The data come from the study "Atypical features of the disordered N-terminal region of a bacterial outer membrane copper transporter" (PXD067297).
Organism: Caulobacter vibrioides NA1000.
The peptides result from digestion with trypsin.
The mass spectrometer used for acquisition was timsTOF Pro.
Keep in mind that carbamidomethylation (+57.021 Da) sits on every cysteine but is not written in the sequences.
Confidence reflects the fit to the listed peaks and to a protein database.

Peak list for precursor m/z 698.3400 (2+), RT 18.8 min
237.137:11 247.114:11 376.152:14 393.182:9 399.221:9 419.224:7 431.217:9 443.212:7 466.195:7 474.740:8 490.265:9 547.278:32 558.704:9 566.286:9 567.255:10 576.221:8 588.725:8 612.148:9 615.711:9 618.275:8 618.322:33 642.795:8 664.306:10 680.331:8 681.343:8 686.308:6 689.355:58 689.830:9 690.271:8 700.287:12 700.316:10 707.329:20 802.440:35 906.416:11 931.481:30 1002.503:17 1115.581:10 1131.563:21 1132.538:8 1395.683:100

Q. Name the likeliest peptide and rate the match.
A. YTEAELAAGANTGK (very high, 99%)

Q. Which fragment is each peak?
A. 689.355: y8, 802.440: y9, 618.322: y7, 547.278: y6, 931.481: y10, 1131.563: y12, 707.329: b6, 1002.503: y11, 376.152: b3-H2O, 906.416: b9, 689.830: precursor-NH3 2+, 490.265: y5, 566.286: y12 2+, 576.221: b5-H2O, 443.212: internal EAEL, 419.224: y4

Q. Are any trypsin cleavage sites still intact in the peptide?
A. It has none.